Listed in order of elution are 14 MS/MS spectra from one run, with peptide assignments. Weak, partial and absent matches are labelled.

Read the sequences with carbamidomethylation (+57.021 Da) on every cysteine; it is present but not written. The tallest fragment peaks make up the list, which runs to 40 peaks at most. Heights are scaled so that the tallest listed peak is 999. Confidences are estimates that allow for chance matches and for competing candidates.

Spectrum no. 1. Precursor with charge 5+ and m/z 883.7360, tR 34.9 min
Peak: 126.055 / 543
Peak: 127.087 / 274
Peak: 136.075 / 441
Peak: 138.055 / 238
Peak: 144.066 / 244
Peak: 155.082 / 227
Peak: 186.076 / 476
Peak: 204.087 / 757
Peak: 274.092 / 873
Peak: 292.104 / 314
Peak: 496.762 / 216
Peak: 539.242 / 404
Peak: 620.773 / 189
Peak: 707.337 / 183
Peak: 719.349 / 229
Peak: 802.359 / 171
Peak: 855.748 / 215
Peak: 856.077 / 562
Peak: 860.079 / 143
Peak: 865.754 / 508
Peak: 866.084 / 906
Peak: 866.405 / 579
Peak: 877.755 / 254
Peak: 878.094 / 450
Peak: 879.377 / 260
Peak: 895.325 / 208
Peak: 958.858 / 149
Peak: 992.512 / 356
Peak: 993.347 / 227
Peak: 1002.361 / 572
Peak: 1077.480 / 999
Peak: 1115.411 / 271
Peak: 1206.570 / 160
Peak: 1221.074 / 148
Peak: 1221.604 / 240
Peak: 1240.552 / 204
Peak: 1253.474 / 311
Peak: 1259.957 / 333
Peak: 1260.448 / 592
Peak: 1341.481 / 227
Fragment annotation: no ion series assigned
Match: unassigned

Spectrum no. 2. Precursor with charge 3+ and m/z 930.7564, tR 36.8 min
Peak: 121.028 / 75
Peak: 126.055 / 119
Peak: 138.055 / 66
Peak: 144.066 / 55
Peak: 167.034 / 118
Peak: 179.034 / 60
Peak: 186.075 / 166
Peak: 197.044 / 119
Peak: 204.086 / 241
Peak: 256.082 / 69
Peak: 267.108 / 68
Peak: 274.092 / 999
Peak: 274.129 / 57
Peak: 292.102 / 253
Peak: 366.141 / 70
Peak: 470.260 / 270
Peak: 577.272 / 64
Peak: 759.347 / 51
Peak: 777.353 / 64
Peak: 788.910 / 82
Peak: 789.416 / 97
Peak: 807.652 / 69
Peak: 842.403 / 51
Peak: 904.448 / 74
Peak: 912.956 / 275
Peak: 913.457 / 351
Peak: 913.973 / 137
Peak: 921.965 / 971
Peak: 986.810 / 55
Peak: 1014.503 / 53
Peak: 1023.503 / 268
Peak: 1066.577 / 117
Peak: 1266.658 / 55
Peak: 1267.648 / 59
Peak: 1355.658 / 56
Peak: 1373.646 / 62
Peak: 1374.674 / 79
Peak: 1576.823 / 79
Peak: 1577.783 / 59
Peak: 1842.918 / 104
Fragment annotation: no ion series assigned
Match: no reliable match

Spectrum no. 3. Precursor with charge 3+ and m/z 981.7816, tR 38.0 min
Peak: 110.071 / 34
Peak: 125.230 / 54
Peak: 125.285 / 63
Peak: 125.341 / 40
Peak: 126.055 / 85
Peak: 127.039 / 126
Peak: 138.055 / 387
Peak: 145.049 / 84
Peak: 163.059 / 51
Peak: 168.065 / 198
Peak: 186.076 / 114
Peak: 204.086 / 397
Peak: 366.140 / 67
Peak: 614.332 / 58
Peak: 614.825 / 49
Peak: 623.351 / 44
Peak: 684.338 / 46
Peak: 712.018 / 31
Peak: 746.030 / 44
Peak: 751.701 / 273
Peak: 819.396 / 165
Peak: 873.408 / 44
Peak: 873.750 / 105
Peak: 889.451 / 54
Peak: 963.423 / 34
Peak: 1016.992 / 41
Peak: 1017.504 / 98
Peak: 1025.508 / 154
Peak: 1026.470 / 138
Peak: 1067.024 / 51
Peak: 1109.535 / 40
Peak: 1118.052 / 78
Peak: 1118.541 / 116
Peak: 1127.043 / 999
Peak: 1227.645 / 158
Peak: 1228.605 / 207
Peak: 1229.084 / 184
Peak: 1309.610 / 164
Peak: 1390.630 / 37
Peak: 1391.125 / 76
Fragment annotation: 623.351 y5, 889.451 y7, 1017.504 y8, 1227.645 y10, 614.332 y10++, 138.055 HexNAc fragment oxonium, 168.065 HexNAc-2H2O oxonium, 186.076 HexNAc-H2O oxonium, 204.086 HexNAc oxonium, 366.140 HexHexNAc oxonium, 751.701 Y1+++, 819.396 Y2+++, 873.408 Y3+++, 1025.508 Y0++, 1127.043 Y1++, 1309.610 Y3++, 1390.630 Y4++, 110.071 imm. H, 873.750 Y3+++ iso1, 1391.125 Y4++ iso1
Match: HEN[Glycan:HexNAc2Hex3]NTNLPIQHEFSLTR picked at isotope +1, fairly confident, 90%

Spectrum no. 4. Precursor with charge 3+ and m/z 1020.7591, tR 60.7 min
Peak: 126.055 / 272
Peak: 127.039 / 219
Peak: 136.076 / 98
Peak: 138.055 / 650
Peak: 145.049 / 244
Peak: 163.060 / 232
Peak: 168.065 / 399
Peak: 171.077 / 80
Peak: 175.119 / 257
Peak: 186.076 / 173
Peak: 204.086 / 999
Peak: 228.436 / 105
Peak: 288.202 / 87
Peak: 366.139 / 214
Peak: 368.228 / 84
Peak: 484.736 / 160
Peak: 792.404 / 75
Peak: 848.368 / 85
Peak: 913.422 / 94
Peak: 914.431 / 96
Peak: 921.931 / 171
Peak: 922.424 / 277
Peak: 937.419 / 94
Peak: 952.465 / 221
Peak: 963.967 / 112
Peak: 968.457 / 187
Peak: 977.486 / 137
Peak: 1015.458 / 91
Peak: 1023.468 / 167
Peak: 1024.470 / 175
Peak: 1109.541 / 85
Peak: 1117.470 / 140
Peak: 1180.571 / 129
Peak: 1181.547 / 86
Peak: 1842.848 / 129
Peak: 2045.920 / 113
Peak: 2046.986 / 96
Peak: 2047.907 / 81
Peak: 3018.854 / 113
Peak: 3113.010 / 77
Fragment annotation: 175.119 y1, 288.202 y2, 792.404 y6, 977.486 y8, 937.419 b9, 848.368 b8-H2O, 138.055 HexNAc fragment oxonium, 168.065 HexNAc-2H2O oxonium, 186.076 HexNAc-H2O oxonium, 204.086 HexNAc oxonium, 366.139 HexHexNAc oxonium, 921.931 Y0++, 1023.468 Y1++, 1842.848 Y0, 2045.920 Y1
Match: GTFTDCALAN[Glycan:HexNAc2Hex5]M[Oxidation]TQQIR picked at isotope +1, fairly confident, 90%

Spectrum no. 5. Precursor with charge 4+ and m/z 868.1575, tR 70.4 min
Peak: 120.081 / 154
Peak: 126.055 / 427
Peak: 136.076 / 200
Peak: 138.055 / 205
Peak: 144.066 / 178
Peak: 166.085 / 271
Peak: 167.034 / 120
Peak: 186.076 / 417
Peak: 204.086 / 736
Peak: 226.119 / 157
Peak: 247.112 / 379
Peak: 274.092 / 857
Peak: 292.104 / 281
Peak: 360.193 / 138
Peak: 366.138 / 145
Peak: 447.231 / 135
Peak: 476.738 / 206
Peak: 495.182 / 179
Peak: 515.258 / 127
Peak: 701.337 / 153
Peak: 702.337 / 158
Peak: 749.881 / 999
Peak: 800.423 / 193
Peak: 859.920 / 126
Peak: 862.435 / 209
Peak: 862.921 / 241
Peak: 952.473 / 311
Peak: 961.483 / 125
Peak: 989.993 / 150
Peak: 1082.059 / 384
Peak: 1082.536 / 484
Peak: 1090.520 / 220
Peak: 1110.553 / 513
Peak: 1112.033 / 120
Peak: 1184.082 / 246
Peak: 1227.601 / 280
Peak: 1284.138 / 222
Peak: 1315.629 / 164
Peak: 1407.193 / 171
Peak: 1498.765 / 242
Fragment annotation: 800.423 y7, 1498.765 y13, 749.881 y13++, 862.435 y15++, 961.483 y17++, 989.993 y18++, 1110.553 y21++, 1184.082 y22++, 1227.601 y23++, 1284.138 y24++, 247.112 b2, 360.193 b3, 447.231 b4, 1090.520 b11, 1315.629 b13, 952.473 y17-H2O++, 138.055 HexNAc fragment oxonium, 144.066 HexNAc fragment oxonium, 186.076 HexNAc-H2O oxonium, 204.086 HexNAc oxonium, 274.092 NeuAc-H2O oxonium, 292.104 NeuAc oxonium, 366.138 HexHexNAc oxonium, 1407.193 Y0++, 226.119 int(PQ), 120.081 imm. F
Match: VM[Oxidation]LSFGPSGPTPQPPEVEFPSSRPEK with O-linked sugar of composition HexNAc1Hex1NeuAc1 (+656.228 Da) (unlocalised), fairly confident, 90%

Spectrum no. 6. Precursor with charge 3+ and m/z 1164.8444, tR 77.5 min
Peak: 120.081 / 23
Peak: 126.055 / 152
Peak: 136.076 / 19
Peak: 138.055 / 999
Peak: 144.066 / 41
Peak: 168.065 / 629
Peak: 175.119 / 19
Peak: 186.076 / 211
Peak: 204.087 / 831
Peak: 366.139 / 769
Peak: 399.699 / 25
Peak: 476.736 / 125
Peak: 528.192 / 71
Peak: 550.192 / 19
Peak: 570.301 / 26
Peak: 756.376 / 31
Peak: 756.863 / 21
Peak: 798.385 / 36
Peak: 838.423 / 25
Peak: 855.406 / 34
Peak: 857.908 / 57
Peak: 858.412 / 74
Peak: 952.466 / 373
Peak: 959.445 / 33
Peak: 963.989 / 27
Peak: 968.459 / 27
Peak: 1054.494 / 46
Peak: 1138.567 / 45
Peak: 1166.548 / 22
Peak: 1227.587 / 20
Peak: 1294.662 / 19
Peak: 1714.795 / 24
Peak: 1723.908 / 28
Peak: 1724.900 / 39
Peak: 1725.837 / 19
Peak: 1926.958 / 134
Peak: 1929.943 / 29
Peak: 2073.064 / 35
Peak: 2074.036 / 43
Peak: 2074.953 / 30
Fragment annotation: 175.119 y1, 838.423 y6, 1054.494 y8, 756.376 y12++, 138.055 HexNAc fragment oxonium, 144.066 HexNAc fragment oxonium, 168.065 HexNAc-2H2O oxonium, 186.076 HexNAc-H2O oxonium, 204.087 HexNAc oxonium, 366.139 HexHexNAc oxonium, 528.192 Hex2HexNAc oxonium, 963.989 Y1++, 1138.567 Y2+Fuc++, 1227.587 Y4++, 1723.908 Y0, 1926.958 Y1, 120.081 imm. F, 136.076 imm. Y, 1724.900 Y0 iso1
Match: VLPFN[Glycan:HexNAc4Hex5Fuc1]VTDYCQLVR, fairly confident, 90%

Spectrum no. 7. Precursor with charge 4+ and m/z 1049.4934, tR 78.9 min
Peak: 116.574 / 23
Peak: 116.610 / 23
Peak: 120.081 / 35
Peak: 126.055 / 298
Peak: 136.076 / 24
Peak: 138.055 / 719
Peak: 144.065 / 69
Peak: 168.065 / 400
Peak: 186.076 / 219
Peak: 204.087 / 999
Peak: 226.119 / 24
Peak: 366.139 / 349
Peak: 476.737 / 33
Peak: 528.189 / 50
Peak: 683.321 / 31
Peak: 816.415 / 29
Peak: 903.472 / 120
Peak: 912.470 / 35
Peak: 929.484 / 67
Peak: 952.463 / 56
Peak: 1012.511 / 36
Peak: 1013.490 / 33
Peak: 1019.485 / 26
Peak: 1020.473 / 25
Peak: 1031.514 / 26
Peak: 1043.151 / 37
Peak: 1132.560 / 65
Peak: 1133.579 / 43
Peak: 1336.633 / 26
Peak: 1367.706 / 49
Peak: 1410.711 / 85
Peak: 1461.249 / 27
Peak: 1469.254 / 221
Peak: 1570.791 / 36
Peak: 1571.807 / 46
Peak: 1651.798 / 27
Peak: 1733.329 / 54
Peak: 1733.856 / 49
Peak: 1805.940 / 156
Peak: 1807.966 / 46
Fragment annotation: no ion series assigned
Match: no reliable match

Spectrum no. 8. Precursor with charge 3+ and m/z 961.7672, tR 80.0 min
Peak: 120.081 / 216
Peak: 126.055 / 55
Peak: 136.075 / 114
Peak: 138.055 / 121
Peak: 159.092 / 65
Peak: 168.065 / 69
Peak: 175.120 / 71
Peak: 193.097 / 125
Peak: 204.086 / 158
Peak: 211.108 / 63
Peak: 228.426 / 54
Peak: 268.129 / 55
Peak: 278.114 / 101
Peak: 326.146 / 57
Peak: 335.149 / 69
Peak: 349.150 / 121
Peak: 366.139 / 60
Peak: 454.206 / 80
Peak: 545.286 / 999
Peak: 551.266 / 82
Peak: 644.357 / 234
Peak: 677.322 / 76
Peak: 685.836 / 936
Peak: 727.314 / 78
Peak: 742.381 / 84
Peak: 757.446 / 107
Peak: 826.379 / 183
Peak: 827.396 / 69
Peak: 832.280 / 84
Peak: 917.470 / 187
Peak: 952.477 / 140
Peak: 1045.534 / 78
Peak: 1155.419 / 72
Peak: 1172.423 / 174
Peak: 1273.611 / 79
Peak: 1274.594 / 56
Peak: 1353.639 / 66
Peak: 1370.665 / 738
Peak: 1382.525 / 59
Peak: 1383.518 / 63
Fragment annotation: no ion series assigned
Match: unassigned

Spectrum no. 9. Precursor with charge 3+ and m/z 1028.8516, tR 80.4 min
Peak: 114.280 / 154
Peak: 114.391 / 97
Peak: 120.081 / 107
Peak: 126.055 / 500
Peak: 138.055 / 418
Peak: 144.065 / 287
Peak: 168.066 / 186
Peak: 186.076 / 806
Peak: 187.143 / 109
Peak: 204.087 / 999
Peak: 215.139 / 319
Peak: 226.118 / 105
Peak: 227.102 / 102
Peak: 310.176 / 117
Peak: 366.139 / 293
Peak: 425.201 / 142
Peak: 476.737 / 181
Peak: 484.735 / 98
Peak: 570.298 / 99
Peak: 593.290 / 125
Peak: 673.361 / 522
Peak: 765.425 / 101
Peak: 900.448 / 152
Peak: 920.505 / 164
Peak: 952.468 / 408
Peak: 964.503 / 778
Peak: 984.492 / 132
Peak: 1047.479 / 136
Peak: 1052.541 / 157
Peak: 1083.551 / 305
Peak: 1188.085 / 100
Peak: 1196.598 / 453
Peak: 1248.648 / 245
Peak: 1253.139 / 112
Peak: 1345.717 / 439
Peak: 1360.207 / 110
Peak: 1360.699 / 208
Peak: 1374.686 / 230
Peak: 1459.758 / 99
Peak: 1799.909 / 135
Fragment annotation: 310.176 y2, 765.425 y6, 1052.541 y9, 1248.648 y11, 1345.717 y12, 673.361 y12++, 1459.758 y13, 1799.909 y16, 900.448 y16++, 984.492 y18++, 1083.551 y20++, 1196.598 y22++, 1253.139 y23++, 215.139 b2, 920.505 b9, 1374.686 b13, 1188.085 y22-NH3++, 187.143 a2, 138.055 HexNAc fragment oxonium, 144.065 HexNAc fragment oxonium, 168.066 HexNAc-2H2O oxonium, 186.076 HexNAc-H2O oxonium, 204.087 HexNAc oxonium, 366.139 HexHexNAc oxonium, 1360.207 Y0++, 226.118 int(PQ), 227.102 int(PE), 425.201 int(PEPT), 593.290 int(PEPTPA), 1360.699 Y0++ iso1
Match: TLLPEPTPAPQDNPPVTADGWVIYK with O-linked sugar of composition HexNAc1Hex1 (+365.132 Da) (unlocalised), fairly confident, 90%

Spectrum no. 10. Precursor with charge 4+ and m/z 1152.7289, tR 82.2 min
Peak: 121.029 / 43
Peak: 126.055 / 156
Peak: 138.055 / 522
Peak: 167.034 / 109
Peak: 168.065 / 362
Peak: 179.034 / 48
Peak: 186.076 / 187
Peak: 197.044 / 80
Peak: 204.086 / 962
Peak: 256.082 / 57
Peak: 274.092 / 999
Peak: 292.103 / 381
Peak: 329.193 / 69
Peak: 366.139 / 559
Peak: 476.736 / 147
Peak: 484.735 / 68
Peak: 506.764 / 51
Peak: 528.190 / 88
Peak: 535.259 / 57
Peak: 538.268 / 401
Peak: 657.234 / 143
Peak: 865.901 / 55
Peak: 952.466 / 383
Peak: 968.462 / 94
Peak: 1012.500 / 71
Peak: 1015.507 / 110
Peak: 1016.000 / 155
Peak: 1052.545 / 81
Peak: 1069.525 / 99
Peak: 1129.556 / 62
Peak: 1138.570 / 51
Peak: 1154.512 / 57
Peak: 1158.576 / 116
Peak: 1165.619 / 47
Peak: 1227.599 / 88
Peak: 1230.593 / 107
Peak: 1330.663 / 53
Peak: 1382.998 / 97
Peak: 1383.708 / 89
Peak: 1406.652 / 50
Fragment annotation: no ion series assigned
Match: no reliable match

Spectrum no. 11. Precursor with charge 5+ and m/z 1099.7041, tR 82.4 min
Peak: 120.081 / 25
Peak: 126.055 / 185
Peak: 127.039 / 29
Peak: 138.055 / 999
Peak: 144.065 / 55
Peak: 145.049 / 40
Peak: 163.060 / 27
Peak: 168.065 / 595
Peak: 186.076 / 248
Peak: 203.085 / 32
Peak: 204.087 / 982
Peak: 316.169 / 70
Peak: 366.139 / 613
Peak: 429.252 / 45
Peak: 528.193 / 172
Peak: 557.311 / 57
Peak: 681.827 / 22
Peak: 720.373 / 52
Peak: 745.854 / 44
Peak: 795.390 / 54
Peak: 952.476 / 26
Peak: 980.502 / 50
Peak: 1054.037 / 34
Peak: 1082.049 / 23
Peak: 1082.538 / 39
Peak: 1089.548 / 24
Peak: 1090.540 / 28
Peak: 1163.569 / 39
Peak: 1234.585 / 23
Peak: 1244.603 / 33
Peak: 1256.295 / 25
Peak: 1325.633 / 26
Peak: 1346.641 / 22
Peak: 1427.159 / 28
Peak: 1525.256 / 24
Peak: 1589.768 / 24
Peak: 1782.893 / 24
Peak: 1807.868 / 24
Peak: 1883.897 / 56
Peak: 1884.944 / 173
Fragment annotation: no ion series assigned
Match: no confident match

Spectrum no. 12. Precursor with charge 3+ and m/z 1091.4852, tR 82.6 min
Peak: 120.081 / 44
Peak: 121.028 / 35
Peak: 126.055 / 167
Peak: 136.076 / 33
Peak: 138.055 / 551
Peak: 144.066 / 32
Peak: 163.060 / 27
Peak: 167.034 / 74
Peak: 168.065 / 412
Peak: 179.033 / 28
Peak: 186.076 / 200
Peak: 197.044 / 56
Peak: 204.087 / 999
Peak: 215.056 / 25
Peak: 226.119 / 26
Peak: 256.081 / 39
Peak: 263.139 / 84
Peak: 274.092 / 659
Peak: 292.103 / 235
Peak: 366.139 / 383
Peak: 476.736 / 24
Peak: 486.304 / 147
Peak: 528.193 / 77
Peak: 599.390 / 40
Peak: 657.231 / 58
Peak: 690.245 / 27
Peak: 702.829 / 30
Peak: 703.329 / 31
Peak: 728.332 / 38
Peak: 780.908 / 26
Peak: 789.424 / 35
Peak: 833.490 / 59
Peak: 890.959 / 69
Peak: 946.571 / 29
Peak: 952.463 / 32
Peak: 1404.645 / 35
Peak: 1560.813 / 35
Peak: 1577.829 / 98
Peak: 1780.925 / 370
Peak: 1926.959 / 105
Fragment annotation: 486.304 y4, 599.390 y5, 833.490 y7, 946.571 y8, 728.332 b7-NH3, 138.055 HexNAc fragment oxonium, 144.066 HexNAc fragment oxonium, 168.065 HexNAc-2H2O oxonium, 186.076 HexNAc-H2O oxonium, 204.087 HexNAc oxonium, 274.092 NeuAc-H2O oxonium, 292.103 NeuAc oxonium, 366.139 HexHexNAc oxonium, 528.193 Hex2HexNAc oxonium, 657.231 HexHexNAcNeuAc oxonium, 789.424 Y0++, 890.959 Y1++, 1577.829 Y0, 1780.925 Y1, 1926.959 Y1+Fuc, 120.081 imm. F
Match: MIEN[Glycan:HexNAc3Hex4Fuc1NeuAc1]GSLSFLPTLR, fairly confident, 90%

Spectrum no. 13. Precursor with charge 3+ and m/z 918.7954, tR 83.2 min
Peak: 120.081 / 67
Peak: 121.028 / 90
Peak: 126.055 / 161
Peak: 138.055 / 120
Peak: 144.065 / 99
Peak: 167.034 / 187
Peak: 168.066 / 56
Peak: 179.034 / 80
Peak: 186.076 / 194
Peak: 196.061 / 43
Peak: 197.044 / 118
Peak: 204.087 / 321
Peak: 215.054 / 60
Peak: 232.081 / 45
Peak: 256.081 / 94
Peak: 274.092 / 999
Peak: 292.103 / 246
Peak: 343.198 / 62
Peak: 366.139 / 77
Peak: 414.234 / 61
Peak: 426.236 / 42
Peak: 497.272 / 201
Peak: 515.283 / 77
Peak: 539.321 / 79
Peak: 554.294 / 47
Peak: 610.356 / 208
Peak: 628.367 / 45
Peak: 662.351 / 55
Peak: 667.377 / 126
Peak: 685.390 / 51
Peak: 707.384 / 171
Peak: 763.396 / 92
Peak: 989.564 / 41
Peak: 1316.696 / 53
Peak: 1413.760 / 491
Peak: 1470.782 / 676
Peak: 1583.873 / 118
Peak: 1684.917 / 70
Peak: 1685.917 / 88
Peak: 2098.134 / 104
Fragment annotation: 662.351 y6, 763.396 y7, 989.564 y9, 1316.696 y12, 1413.760 y13, 707.384 y13++, 1470.782 y14, 1583.873 y15, 1684.917 y16, 343.198 b4, 414.234 b5, 515.283 b6, 628.367 b7, 685.390 b8, 497.272 b6-H2O, 610.356 b7-H2O, 667.377 b8-H2O, 138.055 HexNAc fragment oxonium, 144.065 HexNAc fragment oxonium, 168.066 HexNAc-2H2O oxonium, 186.076 HexNAc-H2O oxonium, 204.087 HexNAc oxonium, 274.092 NeuAc-H2O oxonium, 292.103 NeuAc oxonium, 366.139 HexHexNAc oxonium, 2098.134 Y0, 1685.917 y16 iso1
Match: ASALATIGPPTELITSEVTAR with O-linked sugar of composition HexNAc1Hex1NeuAc1 (+656.228 Da); the site is not settled, fairly confident, 90%

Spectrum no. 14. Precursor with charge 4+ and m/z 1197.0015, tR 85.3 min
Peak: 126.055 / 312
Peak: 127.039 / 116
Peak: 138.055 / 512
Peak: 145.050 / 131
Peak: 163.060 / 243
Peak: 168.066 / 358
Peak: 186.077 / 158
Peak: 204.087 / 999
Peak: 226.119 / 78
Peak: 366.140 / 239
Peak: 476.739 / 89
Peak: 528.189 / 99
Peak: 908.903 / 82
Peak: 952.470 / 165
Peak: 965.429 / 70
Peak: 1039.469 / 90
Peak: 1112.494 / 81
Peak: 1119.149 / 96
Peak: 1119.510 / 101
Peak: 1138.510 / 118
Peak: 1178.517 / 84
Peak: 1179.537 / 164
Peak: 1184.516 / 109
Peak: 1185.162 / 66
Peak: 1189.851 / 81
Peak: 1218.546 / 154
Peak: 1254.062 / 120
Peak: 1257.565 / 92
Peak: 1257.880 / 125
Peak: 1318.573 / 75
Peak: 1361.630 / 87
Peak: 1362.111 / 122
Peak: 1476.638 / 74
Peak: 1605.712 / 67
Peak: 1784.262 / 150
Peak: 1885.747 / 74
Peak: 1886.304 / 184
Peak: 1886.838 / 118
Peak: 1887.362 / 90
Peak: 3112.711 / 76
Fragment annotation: 1112.494 y9, 908.903 y14++, 965.429 y15++, 1138.510 y18++, 1218.546 y19++, 1254.062 y20++, 1361.630 y22++, 138.055 HexNAc fragment oxonium, 168.066 HexNAc-2H2O oxonium, 186.077 HexNAc-H2O oxonium, 204.087 HexNAc oxonium, 366.140 HexHexNAc oxonium, 528.189 Hex2HexNAc oxonium, 1189.851 Y0+++, 1257.565 Y1+++, 1784.262 Y0++
Match: DVGSGTTN[Glycan:HexNAc2Hex5]NSQACAQFLEQYFHNSDLTEFMR picked at isotope +1, fairly confident, 90%

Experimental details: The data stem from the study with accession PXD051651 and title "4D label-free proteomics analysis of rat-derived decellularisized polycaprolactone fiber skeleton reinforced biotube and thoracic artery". The origin of the sample is Rattus norvegicus. Conditions of this sample: material: decellularized polycaprolactone fiber reinforced biotube. The digest was prepared with trypsin. Fragmentation was carried out by HCD, with Orbitrap Fusion as the instrument.